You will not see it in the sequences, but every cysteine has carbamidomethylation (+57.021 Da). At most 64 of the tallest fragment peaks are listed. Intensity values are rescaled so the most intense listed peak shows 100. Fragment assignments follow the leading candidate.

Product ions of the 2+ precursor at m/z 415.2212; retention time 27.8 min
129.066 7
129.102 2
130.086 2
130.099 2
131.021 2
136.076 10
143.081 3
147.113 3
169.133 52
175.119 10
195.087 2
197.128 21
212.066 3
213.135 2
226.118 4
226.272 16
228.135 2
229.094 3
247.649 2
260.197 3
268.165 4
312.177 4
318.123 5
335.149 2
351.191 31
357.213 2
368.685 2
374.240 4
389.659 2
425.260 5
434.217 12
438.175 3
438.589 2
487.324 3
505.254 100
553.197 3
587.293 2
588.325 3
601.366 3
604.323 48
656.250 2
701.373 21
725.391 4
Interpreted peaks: 175.119 [y1 +R], 335.149 [y2 +C], 434.217 [y3 +V], 505.254 [y4 +A], 604.323 [y5 +V], 701.373 [y6 +P], 351.191 [y6^2], 129.066 [b2 +GA], 226.118 [b3 +P], 318.123 [y2-17], 587.293 [y5-17], 169.133 [int PV-28], 197.128 [int PV], 268.165 [int APV]
Match: GAPVAVCR
Certainty: 99%
Competing matches: nothing close
PTMs: only the fixed ones
Neutral mass: 828.428 Da
Order not fixed by the main ion series: G1-A2

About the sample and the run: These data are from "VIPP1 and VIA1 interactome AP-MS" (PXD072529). Organisms in this study: Synechocystis sp. PCC 6803 and Chlamydomonas reinhardtii. Sample details: extract: co-immunoprecipitation eluate, in-gel trypsin digest. Proteins were subjected to digestion with trypsin. Frag. method: HCD.